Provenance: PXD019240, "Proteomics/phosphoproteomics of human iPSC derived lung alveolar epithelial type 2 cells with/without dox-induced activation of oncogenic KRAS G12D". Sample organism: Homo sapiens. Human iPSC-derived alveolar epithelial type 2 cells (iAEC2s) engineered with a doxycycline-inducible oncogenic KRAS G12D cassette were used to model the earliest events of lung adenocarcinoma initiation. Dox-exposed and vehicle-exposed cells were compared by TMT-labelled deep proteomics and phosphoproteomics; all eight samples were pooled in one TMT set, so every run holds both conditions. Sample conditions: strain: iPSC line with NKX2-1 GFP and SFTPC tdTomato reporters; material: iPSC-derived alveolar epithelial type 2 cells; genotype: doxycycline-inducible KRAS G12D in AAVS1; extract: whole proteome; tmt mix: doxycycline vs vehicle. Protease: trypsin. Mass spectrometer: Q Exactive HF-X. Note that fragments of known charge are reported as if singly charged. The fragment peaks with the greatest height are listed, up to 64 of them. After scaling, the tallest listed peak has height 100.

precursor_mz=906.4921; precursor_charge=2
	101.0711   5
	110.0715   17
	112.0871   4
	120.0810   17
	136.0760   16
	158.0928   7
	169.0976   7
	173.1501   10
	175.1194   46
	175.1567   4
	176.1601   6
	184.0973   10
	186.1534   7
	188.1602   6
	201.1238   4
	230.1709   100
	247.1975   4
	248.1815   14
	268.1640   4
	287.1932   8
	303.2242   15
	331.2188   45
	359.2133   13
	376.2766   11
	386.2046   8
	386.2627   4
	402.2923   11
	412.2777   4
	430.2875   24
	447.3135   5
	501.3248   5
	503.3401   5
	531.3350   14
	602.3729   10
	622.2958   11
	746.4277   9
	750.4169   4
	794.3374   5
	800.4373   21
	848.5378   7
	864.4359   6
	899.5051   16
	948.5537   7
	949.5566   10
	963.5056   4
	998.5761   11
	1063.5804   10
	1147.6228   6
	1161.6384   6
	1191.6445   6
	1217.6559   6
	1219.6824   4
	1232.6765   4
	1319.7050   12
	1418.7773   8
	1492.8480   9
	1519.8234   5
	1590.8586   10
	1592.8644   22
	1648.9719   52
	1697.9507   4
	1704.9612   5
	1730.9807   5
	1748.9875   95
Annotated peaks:
230.1709	tag ion
175.1194	y1
331.2188	b1
430.2875	b2
800.4373	b6-CH4SO
899.5051	b7-CH4SO
136.0760	Imm-Y
303.2242	a1
531.3350	b3
998.5761	b8-CH4SO
402.2923	a2
602.3729	b4
1063.5804	y8
386.2046	y2-NH3
948.5537	y7
158.0928	y1-NH3
1217.6559	y10-CH4SO
864.4359	b6
1161.6384	b9-CH4SO
503.3401	a3
1232.6765	b10-CH4SO
963.5056	b7
750.4169	y5
112.0871	Imm-R-NH3
412.2777	b2-H2O
Interpretation: (+229.16)-TVTAM(+15.99)DVVYALK(+100.02)R
Certainty: probable
Mass error: -0.3 ppm | Share of listed intensity explained: 47% | Bonds covered: 9 of 12 | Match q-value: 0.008 | Residues the ladder does not order: Y9-K12